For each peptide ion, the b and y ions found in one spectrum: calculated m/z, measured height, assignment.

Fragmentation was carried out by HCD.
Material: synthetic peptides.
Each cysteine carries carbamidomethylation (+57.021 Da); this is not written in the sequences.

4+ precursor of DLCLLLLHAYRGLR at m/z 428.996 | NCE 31
175.119 90 y1
229.118 68 b2
291.500 39 y7³⁺
329.195 24 y8³⁺
332.698 22 y5²⁺
345.224 26 y3
366.889 40 y9³⁺
368.217 79 y6²⁺
389.149 35 b3
404.584 71 y10³⁺
436.746 267 y7²⁺
442.279 24 y11³⁺
493.288 434 y8²⁺
495.622 60 y12³⁺
549.830 644 y9²⁺
606.372 999 y10²⁺
662.914 153 y11²⁺
742.930 18 y12²⁺
872.485 19 y7

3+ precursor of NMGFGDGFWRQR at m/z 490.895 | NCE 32
175.119 69 y1
246.091 79 b2
303.112 22 b3
303.178 29 y2
323.183 7 y4²⁺
396.717 7 y5²⁺
425.228 592 y6²⁺
482.741 52 y7²⁺
511.252 227 y8²⁺
584.786 234 y9²⁺
613.297 999 y10²⁺
678.817 84 y11²⁺

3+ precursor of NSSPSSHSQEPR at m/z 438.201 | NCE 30
202.082 91 b2
272.172 425 y2
377.186 101 y6²⁺
464.218 149 y8²⁺
512.744 999 y9²⁺
556.260 168 y10²⁺
599.776 119 y11²⁺
616.305 254 y5

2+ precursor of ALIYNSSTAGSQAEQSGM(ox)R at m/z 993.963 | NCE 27
175.119 90 y1
185.128 251 b2
298.213 495 b3
379.176 150 y3
461.276 89 b4
466.208 302 y4
575.319 61 b5
594.266 246 y5
662.351 140 b6
723.309 234 y6
794.346 245 y7
845.360 267 y16²⁺
921.468 101 b9
922.405 241 y8
1009.437 180 y9
1066.458 999 y10
1137.495 573 y11
1238.543 334 y12
1264.617 78 b13
1325.575 365 y13
1412.607 457 y14
1526.650 363 y15
1689.713 189 y16

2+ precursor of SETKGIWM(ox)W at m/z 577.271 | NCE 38
205.097 999 y1
217.082 889 b2
318.130 83 b3
352.133 368 y2
475.226 70 b8²⁺
503.246 296 b5
538.212 89 y3
616.330 411 b6
802.409 277 b7
937.460 125 y7

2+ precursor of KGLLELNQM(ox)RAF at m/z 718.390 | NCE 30
166.086 111 y1
186.124 264 b2
237.123 112 y2
299.208 734 b3
393.224 280 y3
412.292 835 b4
540.260 172 y4
541.334 730 b5
600.332 333 b10²⁺
635.850 241 b11²⁺
654.419 304 b6
668.318 237 y5
768.461 141 b7
782.361 855 y6
895.445 999 y7
1024.488 960 y8
1137.572 562 y9
1250.656 148 y10
1307.678 420 y11

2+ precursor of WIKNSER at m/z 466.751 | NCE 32
175.119 261 y1
300.171 32 b2
304.162 10 y2
317.169 116 y5²⁺
373.711 51 y6²⁺
391.194 76 y3
505.237 401 y4
633.331 999 y5
746.416 309 y6

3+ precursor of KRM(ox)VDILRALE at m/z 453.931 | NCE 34
148.060 696 y1
216.623 25 b3²⁺
261.145 68 y2
266.157 60 b4²⁺
285.203 26 b2
323.671 652 b5²⁺
332.182 10 y3
380.213 86 b6²⁺
432.239 23 b3
436.755 13 b7²⁺
488.283 379 y4
514.805 129 b8²⁺
531.307 44 b4
550.324 192 b9²⁺
601.367 999 y5
606.866 208 b10²⁺
616.345 118 y10²⁺
646.334 129 b5
714.451 511 y6
759.418 32 b6
829.478 172 y7
928.546 17 y8

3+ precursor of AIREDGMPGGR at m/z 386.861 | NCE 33
175.119 173 y1
185.128 34 b2
193.611 325 y4²⁺
232.140 35 y2
289.162 338 y3
341.230 31 b3
386.215 999 y4
470.272 11 b4
487.727 25 y9²⁺
517.255 21 y5
544.269 7 y10²⁺
574.277 4 y6
585.299 164 b5
642.321 412 b6
773.361 48 b7